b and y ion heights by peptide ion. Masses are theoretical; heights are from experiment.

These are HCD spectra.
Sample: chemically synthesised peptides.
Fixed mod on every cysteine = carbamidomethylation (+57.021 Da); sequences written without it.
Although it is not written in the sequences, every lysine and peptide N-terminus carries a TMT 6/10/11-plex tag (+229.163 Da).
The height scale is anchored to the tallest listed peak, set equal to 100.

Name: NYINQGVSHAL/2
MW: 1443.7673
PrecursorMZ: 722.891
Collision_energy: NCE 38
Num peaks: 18
132.102 3 y1
203.139 4 y2
340.198 46 y3
344.213 48 b1
413.214 1 y8++
427.230 21 y4
507.276 100 b2
526.298 1 y5
583.320 4 y6
620.361 93 b3
621.825 10 b9++
657.344 4 b10++
734.403 55 b4
825.421 3 y8
862.462 38 b5
919.484 93 b6
1018.552 47 b7
1105.584 47 b8

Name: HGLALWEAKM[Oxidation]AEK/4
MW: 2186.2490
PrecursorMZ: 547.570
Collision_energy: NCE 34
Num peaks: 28
184.118 1 b1++
212.629 3 b2++
269.171 21 b3++
304.690 49 b4++
361.232 12 b5++
362.199 2 y4++
367.229 7 b1
376.276 22 y1
424.251 18 b2
454.271 18 b6++
488.962 4 b9+++
489.607 3 y8+++
505.318 29 y2
518.792 22 b7++
537.335 34 b3
540.828 30 y5++
554.311 4 b8++
576.355 86 y3
608.372 100 b4
640.868 63 y7++
721.456 70 b5
723.391 8 y4
732.940 6 b9++
733.908 47 y8++
790.450 6 y9++
825.968 3 y10++
907.535 6 b6
1036.578 2 b7

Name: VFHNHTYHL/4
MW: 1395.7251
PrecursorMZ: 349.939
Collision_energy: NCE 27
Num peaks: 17
132.102 29 y1
224.115 8 y5+++
267.140 9 y4++
269.161 41 y2
307.187 23 b3++
307.816 11 y7+++
329.239 100 b1
364.208 30 b4++
392.690 11 y6++
432.224 20 y3
432.738 17 b5++
476.307 55 b2
483.261 21 b6++
533.272 25 y4
564.793 18 b7++
613.366 17 b3
727.409 26 b4

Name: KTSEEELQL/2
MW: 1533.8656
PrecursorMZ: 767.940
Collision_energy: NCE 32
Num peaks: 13
132.102 2 y1
260.160 7 y2
373.245 1 y3
452.779 9 b4++
517.300 24 b5++
581.821 100 b6++
587.428 6 b1
638.363 54 b7++
702.393 42 b8++
904.550 3 b4
1033.593 5 b5
1162.636 14 b6
1275.720 6 b7

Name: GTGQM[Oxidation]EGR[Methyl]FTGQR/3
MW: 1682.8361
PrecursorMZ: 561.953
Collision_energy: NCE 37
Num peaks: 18
175.119 48 y1
287.192 5 b1
303.178 4 y2
360.199 16 y3
388.239 10 b2
418.230 100 y7++
445.261 14 b3
461.247 22 y4
482.752 12 y8++
538.771 6 b8++
573.319 47 b4
608.315 44 y5
662.829 5 b10++
691.340 8 b11++
720.355 6 b5
755.370 11 b12++
849.397 6 b6
906.419 5 b7

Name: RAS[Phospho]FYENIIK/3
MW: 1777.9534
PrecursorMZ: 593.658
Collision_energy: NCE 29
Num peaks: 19
193.639 2 b1++
229.158 3 b2++
245.184 2 y2++
312.657 13 b3++
376.276 56 y1
386.191 3 b4++
386.271 2 b1
467.723 20 b5++
489.360 100 y2
532.244 53 b6++
578.334 2 y7++
589.266 60 b7++
602.444 22 y3
645.808 44 b8++
702.350 6 b9++
716.487 32 y4
845.529 17 y5
1008.593 7 y6
1155.661 4 y7

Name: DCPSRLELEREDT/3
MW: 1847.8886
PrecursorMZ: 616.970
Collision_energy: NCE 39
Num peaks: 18
120.066 16 y1
235.092 7 y2
345.197 76 b1
423.210 31 b5++
479.753 7 b6++
505.228 100 b2
520.236 9 y4
544.274 73 b7++
600.816 25 b8++
602.281 9 b3
649.279 7 y5
665.337 45 b9++
672.841 6 y11++
689.313 18 b4
752.857 33 y12++
762.363 24 y6
891.405 15 y7
1004.490 18 y8

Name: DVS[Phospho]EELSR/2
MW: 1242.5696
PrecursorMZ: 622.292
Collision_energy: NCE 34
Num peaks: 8
175.119 100 y1
262.151 27 y2
345.197 71 b1
375.235 73 y3
444.266 19 b2
504.278 39 y4
633.320 29 y5
869.349 10 b5

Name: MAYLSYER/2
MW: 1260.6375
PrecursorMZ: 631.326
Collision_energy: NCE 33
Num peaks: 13
175.119 100 y1
304.162 5 y2
361.211 29 b1
432.248 27 b2
554.257 10 y4
595.311 37 b3
667.341 10 y5
708.395 36 b4
795.427 58 b5
830.404 17 y6
901.441 42 y7
958.491 17 b6
1087.533 29 b7